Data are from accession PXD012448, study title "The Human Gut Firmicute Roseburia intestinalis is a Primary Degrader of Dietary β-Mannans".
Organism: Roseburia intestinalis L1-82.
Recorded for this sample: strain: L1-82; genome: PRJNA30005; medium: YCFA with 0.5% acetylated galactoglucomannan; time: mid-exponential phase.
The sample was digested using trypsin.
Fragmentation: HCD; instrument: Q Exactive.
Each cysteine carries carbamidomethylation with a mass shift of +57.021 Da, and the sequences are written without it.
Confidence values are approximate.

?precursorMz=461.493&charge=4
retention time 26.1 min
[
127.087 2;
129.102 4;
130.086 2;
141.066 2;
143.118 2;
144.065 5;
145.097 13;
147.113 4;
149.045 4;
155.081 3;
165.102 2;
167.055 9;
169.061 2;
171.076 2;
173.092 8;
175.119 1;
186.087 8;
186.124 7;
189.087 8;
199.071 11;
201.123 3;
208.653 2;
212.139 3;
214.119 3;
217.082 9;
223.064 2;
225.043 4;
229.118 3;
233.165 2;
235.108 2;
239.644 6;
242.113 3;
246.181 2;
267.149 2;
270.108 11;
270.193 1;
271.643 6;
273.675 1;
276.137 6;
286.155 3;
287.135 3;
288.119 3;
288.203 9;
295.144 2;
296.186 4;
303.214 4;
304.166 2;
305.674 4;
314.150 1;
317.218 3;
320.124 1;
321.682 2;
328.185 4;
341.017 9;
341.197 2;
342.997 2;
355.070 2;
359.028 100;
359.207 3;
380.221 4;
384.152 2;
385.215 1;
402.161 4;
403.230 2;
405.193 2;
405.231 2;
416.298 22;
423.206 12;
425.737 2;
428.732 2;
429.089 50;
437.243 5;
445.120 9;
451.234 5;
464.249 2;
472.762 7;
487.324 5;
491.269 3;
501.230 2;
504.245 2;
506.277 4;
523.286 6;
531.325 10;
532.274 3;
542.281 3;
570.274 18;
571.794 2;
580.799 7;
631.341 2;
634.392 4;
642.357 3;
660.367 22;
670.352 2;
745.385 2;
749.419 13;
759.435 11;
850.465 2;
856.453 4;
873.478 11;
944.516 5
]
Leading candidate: M[Oxidation]KFFIDTANVEDIRK 0.99
PTMs: oxidation on M1
Formula: C82H131N21O25S
Calculated monoisotopic mass: 1841.9346 Da
Intensity explained: 34%
Cleavages seen: 13 of 14
Protein match: Probable transaldolase (fsa, C7GDM0)
Neutral mass: 1841.943 Da
Order not fixed by the main ion series: M1-K2
Peak annotations:
ion	m/z
y1-H2O	129.10
y1-NH3	130.09
y1	147.11
y3 2+	208.65
b2-CH4SO	212.14
int(DTA-H2O)	270.11
b2	276.14
int(TAN)	287.14
int(DTA)	288.12
y2	303.21
y5-H2O 2+	321.68
b3-CH4SO	359.21
y6 2+	380.22
int(DTAN)	402.16
b3-H2O	405.19
y3	416.30
b3	423.21
y7-NH3 2+	428.73
y7 2+	437.24
y8-NH3 2+	464.25
y8 2+	472.76
b4-CH4SO	506.28
y9 2+	523.29
y4	531.33
a4	542.28
b4	570.27
y10-H2O 2+	571.79
y10 2+	580.80
y5-H2O	642.36
y5	660.37
y6	759.44
y7-NH3	856.45
y7	873.48
y8	944.52